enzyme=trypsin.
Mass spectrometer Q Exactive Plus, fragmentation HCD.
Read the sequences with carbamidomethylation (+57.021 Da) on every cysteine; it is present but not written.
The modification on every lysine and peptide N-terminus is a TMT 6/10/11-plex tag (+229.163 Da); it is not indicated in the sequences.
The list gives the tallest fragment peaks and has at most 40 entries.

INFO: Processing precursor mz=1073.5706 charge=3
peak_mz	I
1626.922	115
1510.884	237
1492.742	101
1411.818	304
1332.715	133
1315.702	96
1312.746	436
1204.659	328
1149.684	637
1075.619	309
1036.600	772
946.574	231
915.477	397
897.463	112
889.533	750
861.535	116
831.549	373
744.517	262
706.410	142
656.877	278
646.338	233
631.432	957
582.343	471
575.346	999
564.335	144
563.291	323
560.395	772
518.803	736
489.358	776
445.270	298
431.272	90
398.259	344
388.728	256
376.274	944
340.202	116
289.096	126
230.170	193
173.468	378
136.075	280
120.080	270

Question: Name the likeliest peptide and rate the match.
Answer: PAPSPPIFLYVVDTCQEEDSLAALK
Confidence in the match: 99%

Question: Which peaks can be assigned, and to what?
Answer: 120.080 = F immonium, 136.075 = Y immonium, 230.170 = tag ion, 289.096 = int. CQ, 376.274 = y1, 398.259 = b2, 489.358 = y2, 560.395 = y3, 564.335 = b4-H2O, 582.343 = b4, 631.432 = y4, 744.517 = y5, 831.549 = y6, 861.535 = a7, 889.533 = b7, 946.574 = y7, 1036.600 = b8, 1075.619 = y8, 1149.684 = b9, 1204.659 = y9, 1312.746 = b10, 1315.702 = y10-NH3, 1332.715 = y10, 1411.818 = b11, 1492.742 = y11, 1510.884 = b12